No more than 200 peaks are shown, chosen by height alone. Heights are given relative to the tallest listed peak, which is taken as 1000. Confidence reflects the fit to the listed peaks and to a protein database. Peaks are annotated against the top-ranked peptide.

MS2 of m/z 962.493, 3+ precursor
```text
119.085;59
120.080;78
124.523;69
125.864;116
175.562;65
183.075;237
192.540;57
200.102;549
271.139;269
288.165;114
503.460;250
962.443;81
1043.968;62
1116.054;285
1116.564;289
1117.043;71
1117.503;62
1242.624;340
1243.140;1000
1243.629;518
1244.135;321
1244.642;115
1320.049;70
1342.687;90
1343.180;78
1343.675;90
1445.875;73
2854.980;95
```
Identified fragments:
Imm-F 120.080
b2-NH3 183.075
b2 200.102
b3 271.139
Peptide call: AQAQPGVPLRELGQVVECSLDFGLVCR isolated at M+1 [60%]
Neutral mass: 2884.457 Da (M+1 peak)

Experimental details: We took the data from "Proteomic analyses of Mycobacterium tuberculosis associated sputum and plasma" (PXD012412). The study covers Mycobacterium tuberculosis and Homo sapiens. Sample conditions: extract: FASP tryptic digest. Digest: trypsin. Instrument: Q Exactive, HCD.